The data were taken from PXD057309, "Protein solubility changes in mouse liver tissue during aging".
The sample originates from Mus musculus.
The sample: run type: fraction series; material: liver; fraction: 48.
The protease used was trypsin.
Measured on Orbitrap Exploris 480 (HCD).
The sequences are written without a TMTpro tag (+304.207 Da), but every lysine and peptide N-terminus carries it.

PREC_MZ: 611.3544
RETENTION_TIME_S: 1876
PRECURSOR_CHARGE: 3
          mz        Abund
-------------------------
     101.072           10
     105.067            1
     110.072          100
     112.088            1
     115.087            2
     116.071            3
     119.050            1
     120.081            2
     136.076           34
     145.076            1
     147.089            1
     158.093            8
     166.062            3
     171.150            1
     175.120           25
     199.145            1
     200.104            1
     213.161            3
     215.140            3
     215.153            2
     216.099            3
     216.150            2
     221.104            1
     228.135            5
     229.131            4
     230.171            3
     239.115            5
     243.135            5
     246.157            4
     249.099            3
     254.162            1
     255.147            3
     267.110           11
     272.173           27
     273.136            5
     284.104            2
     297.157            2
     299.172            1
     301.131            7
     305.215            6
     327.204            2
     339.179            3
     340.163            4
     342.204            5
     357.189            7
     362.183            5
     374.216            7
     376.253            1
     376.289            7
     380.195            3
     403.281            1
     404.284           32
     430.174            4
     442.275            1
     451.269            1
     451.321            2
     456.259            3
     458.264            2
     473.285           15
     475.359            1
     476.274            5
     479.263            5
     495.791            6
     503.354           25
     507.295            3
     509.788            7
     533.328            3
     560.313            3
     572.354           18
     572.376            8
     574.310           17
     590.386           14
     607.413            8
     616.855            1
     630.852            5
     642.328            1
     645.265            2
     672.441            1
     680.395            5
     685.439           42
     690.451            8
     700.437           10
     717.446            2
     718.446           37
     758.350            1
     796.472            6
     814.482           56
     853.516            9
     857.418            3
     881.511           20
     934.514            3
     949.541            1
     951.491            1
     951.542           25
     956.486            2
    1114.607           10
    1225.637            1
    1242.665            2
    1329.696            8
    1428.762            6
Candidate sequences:
1. VVSQYHELVVQAR, probability 99%
PTMs: only the fixed ones; Calculated mass: 1831.0277 Da; Explained intensity: 85%; Backbone bonds with an ion: 12 of 12; Taxon: Mus musculus; Observed mass: 1831.041 Da
Interpreted peaks:
110.072: imm(H)
814.482: y7
685.439: y6
718.446: b4
136.076: imm(Y)
404.284: b1
951.542: y8
503.354: b2
175.120: y1
881.511: b5
572.354: y5
574.310: b7^2+
473.285: y4
590.386: b3
267.110: int(HE)
101.072: imm(Q)
700.437: b4-H2O
1114.607: y9
853.516: a5
1329.696: y11
158.093: y1-NH3
690.451: a4
572.376: b3-H2O
376.289: a1
509.788: b6^2+
301.131: int(YH)
374.216: y3
357.189: y3-NH3
305.215: intact tag
796.472: y7-H2O
1428.762: y12
479.263: int(HELV)
630.852: b8^2+
342.204: int(ELV)
243.135: int(EL)
239.115: int(HE-CO)
273.136: int(YH-CO)
362.183: int(HEL-H2O)
476.274: y8^2+
228.135: int(VQ)
246.157: y2
229.131: y2-NH3
430.174: int(YHE)
216.099: int(SQ)
249.099: int(HE-H2O)
213.161: int(LV)
380.195: int(HEL)
934.514: y8-NH3
456.259: y4-NH3
215.140: int(EL-CO)
327.204: int(VVQ)
1242.665: y10
299.172: int(VQA)
199.145: int(VV)
475.359: a2
112.088: imm(R-NH3)
1225.637: y10-NH3
171.150: int(VV-CO)
200.104: int(QA)